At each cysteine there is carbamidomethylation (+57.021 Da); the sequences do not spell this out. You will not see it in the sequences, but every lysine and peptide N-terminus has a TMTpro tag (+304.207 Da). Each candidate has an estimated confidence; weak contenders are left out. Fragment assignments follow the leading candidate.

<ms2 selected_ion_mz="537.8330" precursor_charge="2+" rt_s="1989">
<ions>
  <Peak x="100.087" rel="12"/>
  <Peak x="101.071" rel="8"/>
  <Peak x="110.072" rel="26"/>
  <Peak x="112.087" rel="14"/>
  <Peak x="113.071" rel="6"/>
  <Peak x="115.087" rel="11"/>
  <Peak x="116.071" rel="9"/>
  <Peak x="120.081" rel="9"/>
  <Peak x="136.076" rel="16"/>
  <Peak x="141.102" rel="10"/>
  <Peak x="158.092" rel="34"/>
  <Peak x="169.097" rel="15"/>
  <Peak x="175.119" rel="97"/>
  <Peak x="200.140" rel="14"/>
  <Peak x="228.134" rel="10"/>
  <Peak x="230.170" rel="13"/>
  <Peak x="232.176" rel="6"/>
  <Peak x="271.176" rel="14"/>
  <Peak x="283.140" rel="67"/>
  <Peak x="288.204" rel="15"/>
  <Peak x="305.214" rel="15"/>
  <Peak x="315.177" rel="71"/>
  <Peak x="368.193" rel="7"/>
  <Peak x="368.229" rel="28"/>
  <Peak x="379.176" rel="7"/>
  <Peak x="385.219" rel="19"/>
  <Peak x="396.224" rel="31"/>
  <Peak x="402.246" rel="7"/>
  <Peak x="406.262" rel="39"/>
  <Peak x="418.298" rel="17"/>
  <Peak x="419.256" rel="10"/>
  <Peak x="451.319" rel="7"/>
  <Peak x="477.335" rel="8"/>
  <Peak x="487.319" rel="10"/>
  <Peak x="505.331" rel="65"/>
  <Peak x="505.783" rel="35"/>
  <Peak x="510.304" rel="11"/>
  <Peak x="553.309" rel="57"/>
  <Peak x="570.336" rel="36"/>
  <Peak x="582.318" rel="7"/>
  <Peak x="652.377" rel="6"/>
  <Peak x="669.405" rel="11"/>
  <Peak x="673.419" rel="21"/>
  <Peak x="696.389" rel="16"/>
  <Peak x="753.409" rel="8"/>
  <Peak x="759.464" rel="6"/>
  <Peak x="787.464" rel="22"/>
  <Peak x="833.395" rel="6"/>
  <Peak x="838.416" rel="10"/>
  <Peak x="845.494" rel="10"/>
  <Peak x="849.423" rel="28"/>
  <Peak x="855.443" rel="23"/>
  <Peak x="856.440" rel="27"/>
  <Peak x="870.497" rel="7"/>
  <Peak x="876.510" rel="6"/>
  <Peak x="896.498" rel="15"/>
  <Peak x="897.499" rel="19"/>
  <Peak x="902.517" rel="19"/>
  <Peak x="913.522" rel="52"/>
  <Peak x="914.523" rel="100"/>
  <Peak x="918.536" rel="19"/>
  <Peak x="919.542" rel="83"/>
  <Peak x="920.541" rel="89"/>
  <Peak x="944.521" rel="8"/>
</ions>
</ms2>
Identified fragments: 175.119 [y1+ +R] | 288.204 [y2+ +I] | 402.246 [y3+ +N] | 570.336 [y5+ +PA] | 669.405 [y6+ +V] | 406.262 [b1+ +T] | 505.331 [b2+ +V] | 673.419 [b4+ +PA] | 787.464 [b5+ +N] | 158.092 [y1-NH3+] | 271.176 [y2-NH3+] | 385.219 [y3-NH3+] | 553.309 [y5-NH3+] | 652.377 [y6-NH3+] | 487.319 [b2-H2O+] | 477.335 [a2+] | 759.464 [a5+] | 283.140 [PAN internal] | 396.224 [PANI internal] | 112.087 [immonium R-NH3] | 305.214 [cleaved tag]
Call: TVPANIR
Posterior probability: 0.98
Mods: only the fixed ones; Monoisotopic mass: 1073.6518 Da; Precursor error: -0.3 ppm; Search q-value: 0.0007; Protein: Glycine dehydrogenase (decarboxylating), mitochondrial (GLDC, P23378); Protein positions: 94-100; Stretches of unproven order: P3-A4

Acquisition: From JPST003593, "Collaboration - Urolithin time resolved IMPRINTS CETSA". Taxon: Homo sapiens. Sample conditions: strain: HEK293; material: cells; fraction: 8. Proteins were cut into peptides with trypsin. These are HCD spectra acquired on Q Exactive.